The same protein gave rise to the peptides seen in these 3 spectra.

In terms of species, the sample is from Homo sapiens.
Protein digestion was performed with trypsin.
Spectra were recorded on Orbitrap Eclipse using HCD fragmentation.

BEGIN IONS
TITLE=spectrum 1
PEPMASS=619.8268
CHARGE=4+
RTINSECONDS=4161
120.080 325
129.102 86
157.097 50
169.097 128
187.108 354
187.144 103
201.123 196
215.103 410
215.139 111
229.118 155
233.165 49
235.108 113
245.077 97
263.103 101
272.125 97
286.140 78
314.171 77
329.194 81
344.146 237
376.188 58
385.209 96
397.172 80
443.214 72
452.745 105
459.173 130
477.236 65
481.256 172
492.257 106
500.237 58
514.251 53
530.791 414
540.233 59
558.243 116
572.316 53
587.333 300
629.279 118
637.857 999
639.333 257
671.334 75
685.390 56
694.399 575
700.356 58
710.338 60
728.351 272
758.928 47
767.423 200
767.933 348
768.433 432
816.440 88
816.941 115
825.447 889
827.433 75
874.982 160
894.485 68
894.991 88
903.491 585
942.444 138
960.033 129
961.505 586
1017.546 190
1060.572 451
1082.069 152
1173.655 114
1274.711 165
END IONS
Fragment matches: 329.194: y3+, 492.257: y4+, 639.333: y5+, 767.423: y6+, 452.745: y7++, 961.505: y8+, 481.256: y8++, 1060.572: y9+, 530.791: y9++, 1173.655: y10+, 587.333: y10++, 1274.711: y11+, 637.857: y11++, 694.399: y12++, 767.933: y13++, 825.447: y14++, 874.982: y15++, 903.491: y16++, 960.033: y17++, 1017.546: y18++, 1082.069: y19++, 215.103: b2+, 314.171: b3+, 443.214: b4+, 558.243: b5+, 671.334: b6+, 728.351: b7+, 942.444: b9+, 685.390: y12-H2O++, 758.928: y13-H2O++, 816.440: y14-H2O++, 816.941: y14-NH3++, 894.485: y16-H2O++, 540.233: b5-H2O+, 710.338: b7-H2O+, 187.108: a2+, 700.356: a7+, 129.102: int GV-CO, 157.097: int GV, 187.144: int LT-CO, 201.123: int VE-CO, 215.139: int LT, 229.118: int VE, 235.108: int DF-CO, 245.077: int ED, 263.103: int DF, 272.125: int GVD, 286.140: int DLG, 344.146: int DVE, 376.188: int DFL, 385.209: int DLGV, 459.173: int DVED, 477.236: int DFLT, 120.080: immonium F, 768.433: y13++ isotope, 894.991: y16-H2O++ isotope
Proposed peptides:
1. VDVEDLGVDFLTIVGHKFYGPR - 99%

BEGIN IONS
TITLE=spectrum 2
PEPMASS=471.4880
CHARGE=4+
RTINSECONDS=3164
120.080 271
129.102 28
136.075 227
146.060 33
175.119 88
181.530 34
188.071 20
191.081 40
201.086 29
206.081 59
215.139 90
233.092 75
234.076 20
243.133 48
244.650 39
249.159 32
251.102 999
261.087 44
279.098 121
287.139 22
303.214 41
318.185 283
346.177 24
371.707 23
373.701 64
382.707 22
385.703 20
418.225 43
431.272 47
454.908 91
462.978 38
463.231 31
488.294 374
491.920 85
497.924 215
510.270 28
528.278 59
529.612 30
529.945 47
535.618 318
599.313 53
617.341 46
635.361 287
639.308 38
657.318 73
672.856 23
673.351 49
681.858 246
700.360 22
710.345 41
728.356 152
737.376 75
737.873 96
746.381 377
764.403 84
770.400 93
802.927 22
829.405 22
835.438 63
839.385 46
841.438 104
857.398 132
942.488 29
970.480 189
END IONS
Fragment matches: 175.119: y1+, 303.214: y2+, 431.272: y3+, 488.294: y4+, 244.650: y4++, 635.361: y5+, 318.185: y5++, 764.403: y6+, 382.707: y6++, 835.438: y7+, 418.225: y7++, 617.341: y10++, 681.858: y11++, 454.908: y11+++, 746.381: y12++, 497.924: y12+++, 802.927: y13++, 535.618: y13+++, 279.098: b2+, 373.701: y6-H2O++, 672.856: y11-H2O++, 673.351: y11-NH3++, 737.376: y12-H2O++, 737.873: y12-NH3++, 261.087: b2-H2O+, 251.102: a2+, 201.086: int EA, 215.139: int LE-CO, 243.133: int LE, 528.278: int LEER, 120.080: immonium F, 136.075: immonium Y
Proposed peptides:
1. DYLEERLEAEFGQKR - 99%

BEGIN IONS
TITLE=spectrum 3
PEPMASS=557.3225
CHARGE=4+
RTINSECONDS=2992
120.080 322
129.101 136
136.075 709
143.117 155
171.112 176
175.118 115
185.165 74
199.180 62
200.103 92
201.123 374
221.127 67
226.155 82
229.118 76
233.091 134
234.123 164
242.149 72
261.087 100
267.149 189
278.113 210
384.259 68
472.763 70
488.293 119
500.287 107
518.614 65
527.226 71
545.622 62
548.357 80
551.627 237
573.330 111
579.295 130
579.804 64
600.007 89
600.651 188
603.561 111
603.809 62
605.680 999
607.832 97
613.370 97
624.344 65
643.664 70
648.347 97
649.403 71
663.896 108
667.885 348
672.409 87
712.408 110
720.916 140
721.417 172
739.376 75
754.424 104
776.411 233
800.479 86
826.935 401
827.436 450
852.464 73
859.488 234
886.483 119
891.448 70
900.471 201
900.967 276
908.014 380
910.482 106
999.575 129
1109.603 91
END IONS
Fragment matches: 175.118: y1+, 488.293: y4+, 672.409: y6+, 800.479: y7+, 579.804: y11++, 648.347: y12++, 754.424: y14++, 859.488: y16++, 573.330: y16+++, 908.014: y17++, 605.680: y17+++, 171.112: b2+, 242.149: b3+, 143.117: a2+, 200.103: int AAG
Proposed peptides:
1. VAAGLPPILVHTDAAQALGKQR - 99%

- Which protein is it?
  Selenocysteine lyase (SCLY, Q96I15).

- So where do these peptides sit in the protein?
  VAAGLPPILVHTDAAQALGKQR (221-242), VDVEDLGVDFLTIVGHKFYGPR (243-264), DYLEERLEAEFGQKR (328-342).

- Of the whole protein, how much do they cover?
  The sequence coverage is 59 of 445 residues, equal to 13%.